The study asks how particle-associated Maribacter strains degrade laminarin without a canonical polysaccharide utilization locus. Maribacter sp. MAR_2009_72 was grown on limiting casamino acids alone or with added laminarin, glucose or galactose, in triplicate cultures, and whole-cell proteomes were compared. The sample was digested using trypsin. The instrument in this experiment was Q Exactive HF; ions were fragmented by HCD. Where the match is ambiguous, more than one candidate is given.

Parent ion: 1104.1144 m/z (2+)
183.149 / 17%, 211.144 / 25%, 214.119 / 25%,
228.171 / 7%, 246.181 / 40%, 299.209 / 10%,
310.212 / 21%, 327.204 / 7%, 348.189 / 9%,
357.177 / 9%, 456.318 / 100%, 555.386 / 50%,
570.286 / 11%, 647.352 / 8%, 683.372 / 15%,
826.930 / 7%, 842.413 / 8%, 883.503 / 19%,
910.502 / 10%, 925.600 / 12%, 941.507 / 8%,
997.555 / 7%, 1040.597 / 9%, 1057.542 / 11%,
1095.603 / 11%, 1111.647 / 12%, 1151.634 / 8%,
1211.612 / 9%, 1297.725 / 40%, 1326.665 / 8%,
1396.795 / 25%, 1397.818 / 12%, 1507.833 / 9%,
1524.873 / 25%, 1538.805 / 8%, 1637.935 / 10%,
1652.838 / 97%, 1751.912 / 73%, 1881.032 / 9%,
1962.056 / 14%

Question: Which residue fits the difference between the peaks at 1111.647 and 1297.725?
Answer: Observed difference: 186.078. Matching residue: tryptophan (W). Residue mass: 186.079.

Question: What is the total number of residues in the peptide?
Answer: A total of 20 residues.

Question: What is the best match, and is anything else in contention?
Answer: AAAIDQLQVWADRVDVPIVK
Confidence: 99%

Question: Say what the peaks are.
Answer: 183.149 -> internal PI-CO, 211.144 -> internal PI, 214.119 -> b3, 228.171 -> y2-H2O, 246.181 -> y2, 299.209 -> a4, 310.212 -> internal VPI, 327.204 -> b4, 357.177 -> internal IDQ, 456.318 -> y4, 555.386 -> y5, 570.286 -> b6, 683.372 -> b7, 826.930 -> b15++, 883.503 -> y15++, 910.502 -> b9, 997.555 -> y17++, 1040.597 -> y9, 1095.603 -> p-NH3++, 1111.647 -> y10, 1297.725 -> y11, 1396.795 -> y12, 1507.833 -> y13-NH3, 1524.873 -> y13, 1637.935 -> y14, 1652.838 -> b15, 1751.912 -> b16, 1881.032 -> y16, 1962.056 -> b18

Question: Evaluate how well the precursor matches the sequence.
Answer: The calculated value is m/z 1104.1128, and the resulting error is +1.5 ppm.